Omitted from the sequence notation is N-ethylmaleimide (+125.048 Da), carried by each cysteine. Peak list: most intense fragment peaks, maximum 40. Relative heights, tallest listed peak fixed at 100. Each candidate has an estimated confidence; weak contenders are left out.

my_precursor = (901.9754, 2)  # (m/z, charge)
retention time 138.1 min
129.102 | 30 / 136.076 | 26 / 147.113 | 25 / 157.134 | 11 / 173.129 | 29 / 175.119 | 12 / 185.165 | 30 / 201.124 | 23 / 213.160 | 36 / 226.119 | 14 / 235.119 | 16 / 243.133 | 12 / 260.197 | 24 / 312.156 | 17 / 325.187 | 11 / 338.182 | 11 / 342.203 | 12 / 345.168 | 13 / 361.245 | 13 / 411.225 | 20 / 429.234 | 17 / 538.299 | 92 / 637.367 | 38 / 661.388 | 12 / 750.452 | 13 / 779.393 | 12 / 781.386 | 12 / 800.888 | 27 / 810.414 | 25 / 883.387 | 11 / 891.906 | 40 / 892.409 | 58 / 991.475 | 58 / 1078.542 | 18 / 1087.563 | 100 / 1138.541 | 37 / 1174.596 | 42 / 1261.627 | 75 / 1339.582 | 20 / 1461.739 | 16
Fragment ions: 147.113 y1 +K, 260.197 y2 +L, 361.245 y3 +T, 661.388 y6 +SNV, 1087.563 y10, 1174.596 y11 +S, 1261.627 y12 +S, 1461.739 y14 +SL, 213.160 b2 +VL, 342.203 b3 +E, 429.234 b4 +S, 129.102 y1-H2O, 411.225 b4-H2O, 185.165 a2, 312.156 internal-PVD
Peptide candidates:
  VLESLSSPVDDSNVTLK	very high, 99%
Modifications: none
Formula: C77H131N19O30
Calculated monoisotopic mass: 1801.9309 Da
Intensity explained: 42%
Backbone bonds with an ion: 10 of 16
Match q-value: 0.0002
Source protein: Dystrophin, isoforms A/C/F/G/H (Dys, Q9VDW6)
Neutral mass: 1801.936 Da
Order taken from the database: V1-L2, P8-D11, S12-V14

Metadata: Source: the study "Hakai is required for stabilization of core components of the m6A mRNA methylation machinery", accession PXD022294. In terms of species, the sample is from Drosophila melanogaster. Sample conditions: strain: S2R+; material: cells; genotype: control knockdown (lacZ dsRNA). Cleavage enzyme: trypsin. Fragment spectra were generated by HCD and measured on Q Exactive Plus.